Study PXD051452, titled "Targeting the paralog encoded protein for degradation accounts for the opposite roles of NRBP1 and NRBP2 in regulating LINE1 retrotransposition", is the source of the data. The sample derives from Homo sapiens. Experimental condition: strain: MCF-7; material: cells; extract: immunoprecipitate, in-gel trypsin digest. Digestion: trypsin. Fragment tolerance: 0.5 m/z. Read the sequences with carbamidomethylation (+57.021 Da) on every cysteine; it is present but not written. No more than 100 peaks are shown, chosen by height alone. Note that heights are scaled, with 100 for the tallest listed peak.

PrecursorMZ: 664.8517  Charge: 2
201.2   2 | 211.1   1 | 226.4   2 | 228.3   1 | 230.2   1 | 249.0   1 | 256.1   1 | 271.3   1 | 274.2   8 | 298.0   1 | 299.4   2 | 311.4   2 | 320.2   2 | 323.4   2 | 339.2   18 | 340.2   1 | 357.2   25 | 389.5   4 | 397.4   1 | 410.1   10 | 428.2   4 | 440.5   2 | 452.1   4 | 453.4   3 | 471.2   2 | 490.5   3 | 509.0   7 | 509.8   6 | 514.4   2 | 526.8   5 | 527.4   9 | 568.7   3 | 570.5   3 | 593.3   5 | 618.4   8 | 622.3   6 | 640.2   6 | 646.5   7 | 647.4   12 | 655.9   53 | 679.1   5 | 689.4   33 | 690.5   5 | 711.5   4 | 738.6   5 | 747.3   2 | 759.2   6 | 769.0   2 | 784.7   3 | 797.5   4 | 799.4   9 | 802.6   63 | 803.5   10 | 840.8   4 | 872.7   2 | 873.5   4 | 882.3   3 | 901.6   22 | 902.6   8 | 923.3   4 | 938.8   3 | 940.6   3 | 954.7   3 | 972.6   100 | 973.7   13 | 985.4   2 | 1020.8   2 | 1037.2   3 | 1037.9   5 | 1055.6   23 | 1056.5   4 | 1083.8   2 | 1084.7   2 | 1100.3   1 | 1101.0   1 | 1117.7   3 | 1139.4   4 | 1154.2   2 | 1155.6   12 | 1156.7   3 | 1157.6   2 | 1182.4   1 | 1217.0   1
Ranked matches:
1. [Acetyl]-WQAVLAQTDVR | 0.80
Interpreted peaks: 274.2 is y2, 490.5 is y4, 618.4 is y5, 689.4 is y6, 802.6 is y7, 901.6 is y8, 972.6 is y9, 357.2 is b2, 428.2 is b3, 527.4 is b4, 711.5 is b6, 940.6 is b8, 1055.6 is b9, 954.7 is y9-H2O, 339.2 is b2-H2O, 410.1 is b3-H2O, 622.3 is b5-H2O, 201.2 is a1, 655.9 is parent-H2O++, 690.5 is y6 isotope, 803.5 is y7 isotope, 902.6 is y8 isotope, 973.7 is y9 isotope, 1056.5 is b9 isotope